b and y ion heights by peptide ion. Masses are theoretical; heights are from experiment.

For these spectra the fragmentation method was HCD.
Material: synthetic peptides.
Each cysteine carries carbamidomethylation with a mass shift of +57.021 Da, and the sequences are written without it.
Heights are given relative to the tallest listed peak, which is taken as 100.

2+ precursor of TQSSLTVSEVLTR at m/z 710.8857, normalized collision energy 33
175.119 12 y1
230.114 45 b2
276.167 4 y2
317.146 9 b3
389.251 5 y3
404.178 2 b4
488.319 9 y4
517.262 1 b5
617.362 5 y5
618.309 1 b6
704.394 38 y6
803.462 26 y7
904.510 64 y8
1017.594 22 y9
1104.626 29 y10
1191.658 100 y11

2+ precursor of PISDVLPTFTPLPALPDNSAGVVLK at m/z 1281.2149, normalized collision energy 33
147.113 65 y1
211.144 100 b2
260.197 11 y2
298.176 22 b3
413.203 92 b4
512.271 41 b5
625.356 18 b6
787.467 16 y8
999.547 53 y10
1112.631 17 y11
1280.721 37 y13
1281.709 49 b12

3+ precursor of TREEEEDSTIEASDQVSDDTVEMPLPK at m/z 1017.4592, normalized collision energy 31
147.113 9 y1
244.166 61 y2
258.156 6 b2
357.250 11 y3
387.199 4 b3
407.231 1 y7^2
445.180 7 b7^2
454.302 70 y4
516.241 8 b4
539.220 5 b9^2
585.343 36 y5
595.762 4 b10^2
645.284 8 b5
660.284 21 b11^2
665.832 2 y12^2
695.802 13 b12^2
714.385 27 y6
729.861 5 y13^2
739.318 16 b13^2
774.326 12 b6
796.832 5 b14^2
813.454 13 y7
860.861 7 b15^2
866.409 2 y16^2
889.353 9 b7
910.395 5 b16^2
914.502 15 y8
953.911 2 b17^2
976.385 11 b8
1029.529 10 y9
1077.433 40 b9
1081.512 1 y20^2
1119.462 4 b20^2
1144.555 24 y10
1190.517 38 b10
1231.588 100 y11
1233.517 4 b22^2
1319.560 41 b11
1330.656 22 y12
1390.597 25 b12
1458.714 3 y13
1477.629 6 b13
1573.741 1 y14
1592.656 16 b14
1660.773 6 y15
1720.714 3 b15
1731.811 5 y16
1819.783 2 b16
1860.853 1 y17

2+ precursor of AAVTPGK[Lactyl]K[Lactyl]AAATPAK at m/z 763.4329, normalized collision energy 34
143.081 13 b2
147.113 10 y1
218.150 4 y2
242.150 28 b3
315.203 42 y3
343.198 24 b4
415.243 1 y8^2
416.250 11 y4
487.287 5 y5
497.272 2 b6
515.301 2 y9^2
543.811 1 y10^2
558.325 10 y6
592.338 79 y11^2
629.362 14 y7
642.862 17 y12^2
697.388 14 b7
829.478 16 y8
1029.594 4 y9
1086.615 16 y10
1183.668 100 y11
1284.716 15 y12

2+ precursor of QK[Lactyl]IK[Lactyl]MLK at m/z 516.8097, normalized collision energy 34
147.113 76 y1
260.197 43 y2
321.695 4 b4^2
329.182 18 b2
352.722 4 y5^2
391.237 57 y3
442.266 13 b3
452.780 5 y6^2
591.353 100 y4
642.382 7 b4
704.438 95 y5
773.423 4 b5
886.507 6 b6
904.554 16 y6

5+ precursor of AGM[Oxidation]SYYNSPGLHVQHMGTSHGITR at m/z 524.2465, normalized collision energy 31
129.066 15 b2
175.119 11 y1
276.101 15 b3
276.167 5 y2
292.169 12 y5^2
335.685 1 y6^2
363.133 10 b4
366.182 5 y10^3
386.209 6 y7^2
389.251 2 y3
414.720 22 y8^2
446.272 25 y4
480.240 20 y9^2
487.577 26 y13^3
525.272 73 y14^3
526.197 8 b5
544.279 34 y15^3
548.769 23 y10^2
576.630 100 y16^3
583.331 7 y5
597.264 1 b16^3
605.641 22 y17^3
612.799 3 y11^2
643.655 3 y18^3
662.333 22 y12^2
670.363 7 y6
689.260 10 b6
697.314 1 b13^2
698.010 3 y19^3
730.862 20 y13^2
761.343 1 b14^2
771.411 5 y7
803.303 1 b7
815.915 12 y15^2
828.432 28 y8
864.442 19 y16^2
907.958 3 y17^2
959.473 5 y9
1096.532 2 y10
1224.590 5 y11
1323.659 1 y12

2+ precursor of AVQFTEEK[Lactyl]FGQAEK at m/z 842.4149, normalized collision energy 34
147.113 40 y1
171.113 65 b2
276.155 22 y2
299.171 100 b3
347.193 47 y3
446.240 13 b4
475.251 20 y4
532.273 97 y5
569.275 6 y9^2
679.341 95 y6
879.457 66 y7
1008.500 59 y8
1137.542 63 y9
1238.590 95 y10
1385.658 79 y11
1513.717 10 y12

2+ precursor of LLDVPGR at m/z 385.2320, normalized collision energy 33
175.119 48 y1
227.175 12 b2
232.140 2 y2
329.193 55 y3
342.202 10 b3
428.262 100 y4
543.289 81 y5
656.373 22 y6

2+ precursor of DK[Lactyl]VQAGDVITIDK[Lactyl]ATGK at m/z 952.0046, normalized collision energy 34
147.113 7 y1
204.134 6 y2
305.182 12 y3
316.150 100 b2
376.219 15 y4
415.219 36 b3
543.277 6 b4
576.335 22 y5
614.314 8 b5
691.362 27 y6
786.363 3 b7
804.446 13 y7
885.431 3 b8
905.494 34 y8
1018.578 24 y9
1117.646 11 y10
1232.673 6 y11
1289.695 35 y12
1360.732 31 y13
1488.790 8 y14
1587.859 5 y15

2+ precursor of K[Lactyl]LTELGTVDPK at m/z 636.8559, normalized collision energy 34
147.113 17 y1
244.166 100 y2
314.207 27 b2
359.193 11 y3
415.255 20 b3
458.261 5 y4
544.298 8 b4
559.309 4 y5
616.330 23 y6
657.382 2 b5
714.403 2 b6
729.414 17 y7
815.451 2 b7
858.457 14 y8
959.504 61 y9
1029.546 1 b9
1072.589 15 y10

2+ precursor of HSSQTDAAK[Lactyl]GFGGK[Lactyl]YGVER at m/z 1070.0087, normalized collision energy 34
175.119 59 y1
225.098 100 b2
937.474 34 y8
1141.564 80 y10
1341.680 30 y11
1412.717 29 y12
1483.754 67 y13